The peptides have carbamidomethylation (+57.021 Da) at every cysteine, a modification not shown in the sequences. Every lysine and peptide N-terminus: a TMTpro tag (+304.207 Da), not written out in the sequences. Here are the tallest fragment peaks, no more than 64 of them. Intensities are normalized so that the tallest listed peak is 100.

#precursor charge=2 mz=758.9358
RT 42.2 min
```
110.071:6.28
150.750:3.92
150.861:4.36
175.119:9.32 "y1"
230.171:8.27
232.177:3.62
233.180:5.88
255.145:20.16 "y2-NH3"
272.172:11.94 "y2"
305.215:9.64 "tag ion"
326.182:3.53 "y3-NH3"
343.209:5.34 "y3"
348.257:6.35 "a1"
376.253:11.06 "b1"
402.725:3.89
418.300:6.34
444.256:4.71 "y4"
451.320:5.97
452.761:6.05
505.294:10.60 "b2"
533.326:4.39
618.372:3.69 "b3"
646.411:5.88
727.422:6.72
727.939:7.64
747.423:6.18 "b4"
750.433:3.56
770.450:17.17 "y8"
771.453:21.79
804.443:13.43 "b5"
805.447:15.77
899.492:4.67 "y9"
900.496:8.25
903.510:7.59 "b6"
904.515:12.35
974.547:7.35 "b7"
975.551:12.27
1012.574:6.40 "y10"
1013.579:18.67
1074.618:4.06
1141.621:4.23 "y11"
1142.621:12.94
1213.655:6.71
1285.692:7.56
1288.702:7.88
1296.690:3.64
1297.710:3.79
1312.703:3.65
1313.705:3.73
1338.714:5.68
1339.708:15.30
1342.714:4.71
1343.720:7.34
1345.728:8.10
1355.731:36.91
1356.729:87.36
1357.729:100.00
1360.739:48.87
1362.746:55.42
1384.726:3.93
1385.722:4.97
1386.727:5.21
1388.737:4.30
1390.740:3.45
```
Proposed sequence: AELEGVAVTAPR
How sure: confident
Modified residues: only the fixed ones | Theoretical neutral mass: 1515.8581 Da | Precursor mass error: -0.7 ppm | Matched intensity: 21% | Bonds covered: 11 of 11 | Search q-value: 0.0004 | Protein match: Coiled-coil domain-containing protein 9 (CCDC9, Q9Y3X0) | Order taken from the database: none

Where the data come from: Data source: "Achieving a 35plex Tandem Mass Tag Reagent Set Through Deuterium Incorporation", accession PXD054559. Sample source (organism): Homo sapiens. For digestion, trypsin was used. Precursors were fragmented using HCD.